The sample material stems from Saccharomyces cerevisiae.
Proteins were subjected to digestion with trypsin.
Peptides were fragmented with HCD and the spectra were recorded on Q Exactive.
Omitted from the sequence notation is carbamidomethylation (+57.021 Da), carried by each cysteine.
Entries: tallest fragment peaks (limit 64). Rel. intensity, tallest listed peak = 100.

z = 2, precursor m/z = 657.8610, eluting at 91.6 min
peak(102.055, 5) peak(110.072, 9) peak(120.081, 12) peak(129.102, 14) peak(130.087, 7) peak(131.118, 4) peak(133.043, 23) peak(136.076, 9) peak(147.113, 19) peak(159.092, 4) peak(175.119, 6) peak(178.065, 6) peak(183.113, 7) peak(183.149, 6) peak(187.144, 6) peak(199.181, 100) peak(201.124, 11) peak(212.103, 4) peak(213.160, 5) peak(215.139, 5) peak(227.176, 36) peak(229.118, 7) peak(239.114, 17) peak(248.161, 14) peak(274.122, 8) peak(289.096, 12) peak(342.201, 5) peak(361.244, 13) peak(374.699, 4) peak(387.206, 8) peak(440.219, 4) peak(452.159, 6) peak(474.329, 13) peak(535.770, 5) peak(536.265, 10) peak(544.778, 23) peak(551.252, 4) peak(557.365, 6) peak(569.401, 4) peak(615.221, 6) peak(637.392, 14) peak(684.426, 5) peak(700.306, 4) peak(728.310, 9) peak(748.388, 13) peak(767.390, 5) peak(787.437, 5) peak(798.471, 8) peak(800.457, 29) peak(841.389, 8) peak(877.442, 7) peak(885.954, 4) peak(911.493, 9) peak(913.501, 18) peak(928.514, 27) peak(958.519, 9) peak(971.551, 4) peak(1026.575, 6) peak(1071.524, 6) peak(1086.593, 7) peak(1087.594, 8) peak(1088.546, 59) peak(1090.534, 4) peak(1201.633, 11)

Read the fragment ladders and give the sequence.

Precursor record: m/z 657.8610 | charge 2+ | neutral mass 1313.707 Da.

y series, read from the C-terminus, beginning at water plus a proton (19.018):
y1 147.113: +128.095 = K
y2 248.161: +101.048 = T
y3 361.244: +113.083 = L/I
y4 474.329: +113.085 = L/I
y5 637.392: +163.063 = Y
y6 800.457: +163.065 = Y
y7 928.514: +128.057 = Q
y8 1088.546: +160.032 = C(+57.02)
y9 1201.633: +113.087 = L/I
Last y ion to whole peptide (MH+): 113.08 = L/I

The b-ion series, read from the N-terminus, with a start of 1.007 (one proton):
b2 227.176: +226.169 = a mass that would fit L/I + L/I
b3 387.206: +160.030 = C(+57.02)
b ion 841.389: +454.183 = a gap (residues unknown)

The matched peptide is ILCQYYLLTK, calculated mass 1313.705 Da. The steps do not tell L from I, so the letters chosen there are not shown by the ladders.

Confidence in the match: 0.99
Fragment ions: 129.102: y1-H2O+; 130.087: y1-NH3+; 133.043: Imm-C(cam); 136.076: Imm-Y; 147.113: y1+; 187.144: int LT-CO; 199.181: a2+; 215.139: int LT; 227.176: b2+; 248.161: y2+; 274.122: int LC; 289.096: int CQ; 361.244: y3+; 387.206: b3+; 440.219: int YYL; 452.159: int CQY; 474.329: y4+; 535.770: y8-H2O++; 536.265: y8-NH3++; 544.778: y8++; 615.221: int CQYY; 637.392: y5+; 800.457: y6+; 841.389: b6+; 911.493: y7-NH3+; 928.514: y7+; 1071.524: y8-NH3+; 1088.546: y8+; 1201.633: y9+